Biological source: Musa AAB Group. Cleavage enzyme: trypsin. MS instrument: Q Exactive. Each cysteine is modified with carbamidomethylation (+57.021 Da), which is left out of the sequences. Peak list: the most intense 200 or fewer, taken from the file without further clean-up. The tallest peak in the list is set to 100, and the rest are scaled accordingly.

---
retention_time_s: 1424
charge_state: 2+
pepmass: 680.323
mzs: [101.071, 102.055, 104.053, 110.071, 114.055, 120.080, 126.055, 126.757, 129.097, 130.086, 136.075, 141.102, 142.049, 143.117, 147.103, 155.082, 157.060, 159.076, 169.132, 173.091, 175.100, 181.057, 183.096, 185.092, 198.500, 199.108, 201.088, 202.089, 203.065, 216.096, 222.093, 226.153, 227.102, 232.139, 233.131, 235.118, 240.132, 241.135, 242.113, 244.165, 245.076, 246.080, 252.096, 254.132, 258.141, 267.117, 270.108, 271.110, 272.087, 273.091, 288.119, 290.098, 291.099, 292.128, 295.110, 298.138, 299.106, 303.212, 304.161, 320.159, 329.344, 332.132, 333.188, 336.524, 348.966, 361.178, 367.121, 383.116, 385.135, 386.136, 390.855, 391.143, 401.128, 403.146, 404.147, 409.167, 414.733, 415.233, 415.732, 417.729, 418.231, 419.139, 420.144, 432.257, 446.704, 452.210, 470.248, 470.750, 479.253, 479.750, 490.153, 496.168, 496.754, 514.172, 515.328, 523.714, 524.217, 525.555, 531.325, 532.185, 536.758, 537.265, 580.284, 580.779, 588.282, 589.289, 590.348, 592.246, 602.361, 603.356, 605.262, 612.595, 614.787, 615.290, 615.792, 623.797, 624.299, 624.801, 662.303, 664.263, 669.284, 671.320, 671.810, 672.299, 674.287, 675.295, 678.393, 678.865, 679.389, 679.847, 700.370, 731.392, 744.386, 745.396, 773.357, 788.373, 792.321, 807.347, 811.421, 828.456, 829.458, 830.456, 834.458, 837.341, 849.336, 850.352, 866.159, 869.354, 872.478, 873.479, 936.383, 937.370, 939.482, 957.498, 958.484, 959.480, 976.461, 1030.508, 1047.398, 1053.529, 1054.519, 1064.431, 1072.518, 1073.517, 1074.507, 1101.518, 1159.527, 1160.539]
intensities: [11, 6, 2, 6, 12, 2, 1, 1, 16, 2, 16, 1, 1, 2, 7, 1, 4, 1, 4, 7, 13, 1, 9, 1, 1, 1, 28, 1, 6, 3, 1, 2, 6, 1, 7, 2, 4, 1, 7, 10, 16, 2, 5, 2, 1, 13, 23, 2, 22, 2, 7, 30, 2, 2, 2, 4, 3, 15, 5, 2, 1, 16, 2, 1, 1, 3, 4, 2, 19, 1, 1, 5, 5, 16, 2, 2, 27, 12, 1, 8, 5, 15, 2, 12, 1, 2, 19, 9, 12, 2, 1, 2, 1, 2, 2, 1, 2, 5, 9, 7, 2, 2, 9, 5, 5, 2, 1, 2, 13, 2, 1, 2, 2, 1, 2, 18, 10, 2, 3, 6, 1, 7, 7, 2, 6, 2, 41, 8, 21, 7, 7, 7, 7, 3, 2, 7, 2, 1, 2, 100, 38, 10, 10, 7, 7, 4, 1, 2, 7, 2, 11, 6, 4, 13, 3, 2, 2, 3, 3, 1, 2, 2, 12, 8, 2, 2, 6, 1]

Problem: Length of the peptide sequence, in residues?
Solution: 12 residues in total.

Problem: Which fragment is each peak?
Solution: y2 +RK 303.21; y3 +E 432.26; y4 +V 531.33; y5 +A 602.36; y6 +E 731.39; y7 +P 828.46; y7^2 414.73; y8 +E 957.50; y8^2 479.25; y9 +D 1072.52; y9^2 536.76; y10^2 +S 580.28; y11^2 +S 623.80; b1 +(+42.01)-A 114.06; b2 +S 201.09; b3 +S 288.12; b4 +D 403.15; b5 +E 532.19; y1-17 130.09; y7-17 811.42; y8-18 939.48; y8-18^2 470.25; y9-18 1054.52; y11-18^2 614.79; b3-18 270.11; b4-18 385.14; b5-18 514.17; a2 173.09; precursor-18^2 671.32; precursor-17^2 671.81; internal EP-28 199.11; internal SD 203.07; internal EP 227.10; internal DE 245.08; internal SSD-18 272.09; internal SSD 290.10; internal PEA 298.14; internal SSDE 419.14; Imm-E 102.06; b2 13C 202.09; internal DE 13C 246.08; b3-18 13C 271.11; internal SSD-18 13C 273.09; internal SSD 13C 291.10; b4-18 13C 386.14; b4 13C 404.15; y7^2 13C 415.23; y7^2 13C2 415.73; internal SSDE 13C 420.14; y8-18^2 13C 470.75; y8^2 13C 479.75; y11-18^2 13C 615.29; y11-18^2 13C2 615.79; y11^2 13C 624.30; y11^2 13C2 624.80; y7 13C 829.46; y7 13C2 830.46; y9 13C 1073.52

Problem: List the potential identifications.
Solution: (+42.01)-ASSDEPEAVERK (99%)

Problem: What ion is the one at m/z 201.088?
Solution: The signal at m/z 201.088 corresponds to b2, namely the first 2 residues (AS), charge 1+.

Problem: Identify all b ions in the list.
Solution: b1, b2, b3, b4 and b5.

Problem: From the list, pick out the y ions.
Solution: y2, y3, y4, y5, y6, y7, y8, y9, y10 and y11.